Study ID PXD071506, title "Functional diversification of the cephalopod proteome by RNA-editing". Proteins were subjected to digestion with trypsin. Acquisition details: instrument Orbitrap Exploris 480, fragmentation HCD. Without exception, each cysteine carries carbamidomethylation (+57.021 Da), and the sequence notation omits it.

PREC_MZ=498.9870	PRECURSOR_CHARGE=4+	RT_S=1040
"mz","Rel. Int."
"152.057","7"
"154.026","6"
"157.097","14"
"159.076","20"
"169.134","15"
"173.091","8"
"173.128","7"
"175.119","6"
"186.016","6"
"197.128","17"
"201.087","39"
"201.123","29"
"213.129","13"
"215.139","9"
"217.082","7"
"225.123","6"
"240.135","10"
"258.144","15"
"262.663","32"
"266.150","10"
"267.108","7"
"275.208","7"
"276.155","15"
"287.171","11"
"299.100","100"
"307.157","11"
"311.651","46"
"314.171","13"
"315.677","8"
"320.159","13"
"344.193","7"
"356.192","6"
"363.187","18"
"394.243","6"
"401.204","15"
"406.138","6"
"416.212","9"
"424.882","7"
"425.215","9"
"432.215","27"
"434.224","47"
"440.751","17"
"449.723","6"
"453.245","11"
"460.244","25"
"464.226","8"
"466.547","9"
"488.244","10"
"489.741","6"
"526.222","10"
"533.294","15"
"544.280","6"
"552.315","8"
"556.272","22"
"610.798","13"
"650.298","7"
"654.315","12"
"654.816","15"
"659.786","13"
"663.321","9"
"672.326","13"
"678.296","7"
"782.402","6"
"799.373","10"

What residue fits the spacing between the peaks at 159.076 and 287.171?
Here the gap is 128.095, a match for lysine (K) with its residue mass of 128.095.

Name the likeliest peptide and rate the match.
SAKS[Phospho]PVTSEHATSPVASEK
Estimated probability: 90%
Other contenders: SAKSPVTSEHATS[Phospho]PVASEK 5%

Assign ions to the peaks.
159.076	b2
173.091	y3-H2O²⁺
258.144	y2-H2O
267.108	b5-H2O²⁺
276.155	y2
287.171	b3
315.677	y6²⁺
356.192	b4-H3PO4
363.187	y3
401.204	y8-NH3²⁺
416.212	y4-H2O
434.224	y4
453.245	b5-H3PO4
533.294	y5
552.315	b6-H3PO4
663.321	y13-H2O²⁺
672.326	y13²⁺

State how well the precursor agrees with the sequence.
Theoretical m/z = 498.9873, thus error = -0.6 ppm.

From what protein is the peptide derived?
Neurofilament protein (NF220, Q25388, Doryteuthis pealeii), residues 1113 to 1131.

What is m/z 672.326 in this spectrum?
m/z 672.326 is due to y13²⁺, that is, the last 13 residues (TSEHATSPVASEK), charge 2+.

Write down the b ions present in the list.
b2 and b3.